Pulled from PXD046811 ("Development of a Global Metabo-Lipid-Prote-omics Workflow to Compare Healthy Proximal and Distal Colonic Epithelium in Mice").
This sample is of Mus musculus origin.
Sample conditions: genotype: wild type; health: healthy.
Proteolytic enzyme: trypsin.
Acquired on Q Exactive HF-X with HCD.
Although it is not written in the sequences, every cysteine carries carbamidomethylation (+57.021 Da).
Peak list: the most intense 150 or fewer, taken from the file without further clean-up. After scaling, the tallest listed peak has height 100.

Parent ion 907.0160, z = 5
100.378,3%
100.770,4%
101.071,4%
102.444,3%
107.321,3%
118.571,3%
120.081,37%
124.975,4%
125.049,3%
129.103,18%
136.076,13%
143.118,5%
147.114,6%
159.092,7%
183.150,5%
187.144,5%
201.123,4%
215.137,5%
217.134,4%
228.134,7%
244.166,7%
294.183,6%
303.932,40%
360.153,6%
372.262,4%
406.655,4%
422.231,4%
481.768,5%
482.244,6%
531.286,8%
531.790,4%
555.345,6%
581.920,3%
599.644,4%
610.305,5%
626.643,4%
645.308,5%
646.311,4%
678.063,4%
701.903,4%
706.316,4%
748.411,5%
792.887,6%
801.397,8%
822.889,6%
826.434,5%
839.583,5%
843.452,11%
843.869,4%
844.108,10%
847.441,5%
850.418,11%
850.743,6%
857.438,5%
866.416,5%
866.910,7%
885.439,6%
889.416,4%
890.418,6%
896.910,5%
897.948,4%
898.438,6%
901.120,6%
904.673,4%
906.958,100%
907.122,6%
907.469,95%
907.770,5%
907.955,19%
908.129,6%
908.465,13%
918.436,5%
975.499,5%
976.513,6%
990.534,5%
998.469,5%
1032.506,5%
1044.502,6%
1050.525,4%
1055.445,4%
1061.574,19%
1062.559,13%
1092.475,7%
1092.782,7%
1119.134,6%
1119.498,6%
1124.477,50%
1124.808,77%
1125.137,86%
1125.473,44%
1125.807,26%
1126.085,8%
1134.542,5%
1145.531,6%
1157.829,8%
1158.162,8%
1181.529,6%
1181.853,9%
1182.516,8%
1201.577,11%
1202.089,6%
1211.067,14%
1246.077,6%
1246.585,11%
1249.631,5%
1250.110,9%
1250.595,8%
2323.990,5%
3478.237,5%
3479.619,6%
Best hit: KVLDVSNSFAVPFDEDDKDDSVWFLDHDYLENMYGMFK
Estimated confidence: 60%
Peak assignments: y1 = 147.114; y2 = 294.183; y4 = 482.244; y5 = 645.308; y27^3 = 1124.477; b5 = 555.345; b8 = 843.452; b8^2 = 422.231; b9 = 990.534; b10 = 1061.574; b10^2 = 531.286; y1-H2O = 129.103; b8-NH3 = 826.434; internal PFD = 360.153; Imm-F = 120.081; Imm-Y = 136.076; Imm-W = 159.092; b10^2 13C = 531.790; y27^3 13C = 1124.808; y27^3 13C2 = 1125.137; y27^3 13C3 = 1125.473